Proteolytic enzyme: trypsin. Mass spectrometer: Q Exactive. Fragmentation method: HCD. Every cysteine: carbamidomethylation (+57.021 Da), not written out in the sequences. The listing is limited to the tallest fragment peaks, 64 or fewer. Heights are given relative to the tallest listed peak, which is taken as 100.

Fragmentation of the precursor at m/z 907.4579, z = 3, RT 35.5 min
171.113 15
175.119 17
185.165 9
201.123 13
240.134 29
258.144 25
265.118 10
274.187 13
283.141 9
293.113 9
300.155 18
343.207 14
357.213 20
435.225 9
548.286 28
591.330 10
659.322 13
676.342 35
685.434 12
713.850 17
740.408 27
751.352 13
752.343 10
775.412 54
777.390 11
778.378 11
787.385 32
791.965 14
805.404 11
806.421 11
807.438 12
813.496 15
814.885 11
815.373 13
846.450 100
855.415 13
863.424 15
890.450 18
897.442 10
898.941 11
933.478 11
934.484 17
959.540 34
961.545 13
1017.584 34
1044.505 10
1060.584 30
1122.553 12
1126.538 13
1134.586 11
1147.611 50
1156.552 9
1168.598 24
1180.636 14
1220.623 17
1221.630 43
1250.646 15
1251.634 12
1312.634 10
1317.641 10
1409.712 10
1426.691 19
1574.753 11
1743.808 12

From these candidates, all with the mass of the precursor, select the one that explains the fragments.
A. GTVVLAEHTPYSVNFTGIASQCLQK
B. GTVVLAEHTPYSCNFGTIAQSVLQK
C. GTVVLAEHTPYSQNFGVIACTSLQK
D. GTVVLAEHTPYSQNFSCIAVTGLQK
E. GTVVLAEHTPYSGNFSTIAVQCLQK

Candidate E: GTVVLAEHTPYSGNFSTIAVQCLQK. A count of matched b and y ions gives 6 for A, 4 for B, 4 for C, 4 for D and 14 for E.

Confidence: near certain, 99%
Labelled peaks: 846.450 (y7); 775.412 (y6); 1147.611 (y10); 676.342 (y5); 959.540 (y8); 787.385 (b15++); 1060.584 (y9); 240.134 (b3-H2O); 548.286 (y4); 258.144 (b3); 1168.598 (b11); 357.213 (b4); 1426.691 (b14); 713.850 (b14++); 171.113 (int AV); 201.123 (int TV); 659.322 (y5-NH3); 807.438 (b8); 778.378 (b15-H2O++)